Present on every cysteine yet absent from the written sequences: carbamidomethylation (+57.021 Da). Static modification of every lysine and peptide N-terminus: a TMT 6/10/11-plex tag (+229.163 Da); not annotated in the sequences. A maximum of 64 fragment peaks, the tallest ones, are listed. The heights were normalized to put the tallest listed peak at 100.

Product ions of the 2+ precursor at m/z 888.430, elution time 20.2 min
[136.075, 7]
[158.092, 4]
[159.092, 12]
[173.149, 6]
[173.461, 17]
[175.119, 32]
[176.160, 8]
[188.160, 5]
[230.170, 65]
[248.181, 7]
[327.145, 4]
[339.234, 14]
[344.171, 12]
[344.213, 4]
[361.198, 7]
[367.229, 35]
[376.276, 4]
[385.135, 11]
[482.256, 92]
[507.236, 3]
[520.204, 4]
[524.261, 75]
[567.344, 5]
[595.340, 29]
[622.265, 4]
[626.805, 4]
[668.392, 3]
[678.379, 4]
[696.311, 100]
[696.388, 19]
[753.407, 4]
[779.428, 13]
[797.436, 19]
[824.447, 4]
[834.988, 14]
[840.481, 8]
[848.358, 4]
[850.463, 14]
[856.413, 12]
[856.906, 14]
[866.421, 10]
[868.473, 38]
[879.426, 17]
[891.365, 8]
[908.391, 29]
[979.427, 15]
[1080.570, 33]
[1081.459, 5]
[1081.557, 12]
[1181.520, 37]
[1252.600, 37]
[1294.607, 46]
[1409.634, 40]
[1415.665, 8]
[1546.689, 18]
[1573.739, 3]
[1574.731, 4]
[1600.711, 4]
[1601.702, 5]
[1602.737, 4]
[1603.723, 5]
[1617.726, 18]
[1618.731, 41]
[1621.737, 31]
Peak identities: 136.075 immonium Y; 158.092 y(1)-NH3; 159.092 immonium W; 175.119 y(1); 230.170 tag ion; 339.234 a(1); 344.171 y(2)-NH3; 361.198 y(2); 367.229 b(1); 385.135 int. PDGD; 482.256 b(2); 507.236 y(3)-NH3; 524.261 y(3); 567.344 a(3); 595.340 b(3); 622.265 y(4)-NH3; 626.805 b(10)++; 668.392 a(4); 678.379 b(4)-H2O; 696.311 y(5); 696.388 b(4); 779.428 b(5)-H2O; 797.436 b(5); 840.481 a(6); 850.463 b(6)-H2O; 868.473 b(6); 879.426 precursor-H2O++; 891.365 y(7)-NH3; 908.391 y(7); 979.427 y(8); 1181.520 y(10); 1252.600 b(10); 1294.607 y(11); 1409.634 y(12); 1415.665 b(11)
Candidates, best first:
1. HDITTAPDGDYWR, confident
Theoretical neutral mass: 1774.8478 Da | Matched intensity: 74% | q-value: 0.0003 | Observed mass: 1774.845 Da | Residues the ladder does not order: P7-D8, G9-D10

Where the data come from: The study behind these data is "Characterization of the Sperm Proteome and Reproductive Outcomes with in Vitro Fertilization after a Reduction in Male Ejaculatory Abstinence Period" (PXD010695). Biological source: Homo sapiens. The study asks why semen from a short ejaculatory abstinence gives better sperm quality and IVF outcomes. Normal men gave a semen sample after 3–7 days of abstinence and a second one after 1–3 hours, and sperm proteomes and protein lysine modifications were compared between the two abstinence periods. Conditions of this sample: material: sperm from semen; clinical group: normal. The proteins underwent trypsin digestion. Fragmentation by HCD; spectra measured on Orbitrap Fusion.